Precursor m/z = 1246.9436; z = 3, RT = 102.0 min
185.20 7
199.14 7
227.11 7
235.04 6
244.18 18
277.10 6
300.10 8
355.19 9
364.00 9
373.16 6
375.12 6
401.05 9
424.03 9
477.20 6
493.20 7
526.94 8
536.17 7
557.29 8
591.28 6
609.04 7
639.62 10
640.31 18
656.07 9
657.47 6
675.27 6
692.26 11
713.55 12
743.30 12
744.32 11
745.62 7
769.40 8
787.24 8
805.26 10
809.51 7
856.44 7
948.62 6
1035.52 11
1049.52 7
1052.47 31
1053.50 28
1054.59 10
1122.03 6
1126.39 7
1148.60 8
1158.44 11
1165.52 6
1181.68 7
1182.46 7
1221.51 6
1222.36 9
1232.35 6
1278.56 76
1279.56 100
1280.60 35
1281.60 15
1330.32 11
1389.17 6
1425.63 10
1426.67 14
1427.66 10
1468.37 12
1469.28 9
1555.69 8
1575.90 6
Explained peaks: y2 = 244.18; y3 = 373.16; y5 = 557.29; y6 = 656.07; y7 = 743.30; y8 = 856.44; y10 = 1052.47; y10²⁺ = 526.94; y11 = 1181.68; y12 = 1278.56; y12²⁺ = 639.62; y13 = 1425.63; y13²⁺ = 713.55; y24²⁺ = 1330.32; b7 = 692.26; b8 = 805.26; b23²⁺ = 1279.56; y2-NH3 = 227.11; y3-H2O = 355.19; y10-NH3 = 1035.52; b3-H2O = 300.10; b4-H2O = 401.05; b8-H2O = 787.24; b21-H2O²⁺ = 1148.60; b22-H2O²⁺ or b22-NH3²⁺ = 1222.36
Candidate sequences:
1) DTTTGDTLC(+57.02)DPAHPIILESM(+15.99)EFPEPVISVAIEPK (0.90)
Modified residues: carbamidomethylation on C9 and oxidation on M20; Formula: C164H260N38O57S2; Theoretical neutral mass: 3737.8056 Da; Mass error: +0.9 ppm; Matched intensity: 53%; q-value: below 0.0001; Protein: Elongation factor G (fusA, D6GR12); Taxon: Filifactor alocis

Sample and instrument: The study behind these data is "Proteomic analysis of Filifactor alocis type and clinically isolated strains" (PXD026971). The sample was obtained from Filifactor alocis. The sample: material: cells; medium: fastidious anaerobe agar; time: 3 days; extract: tryptic digest (PreOmics iST). Peptides were generated by digestion with trypsin. The spectra come from Orbitrap Fusion, and fragmentation was by HCD. The fragment scans are low resolution (about ±0.5 m/z).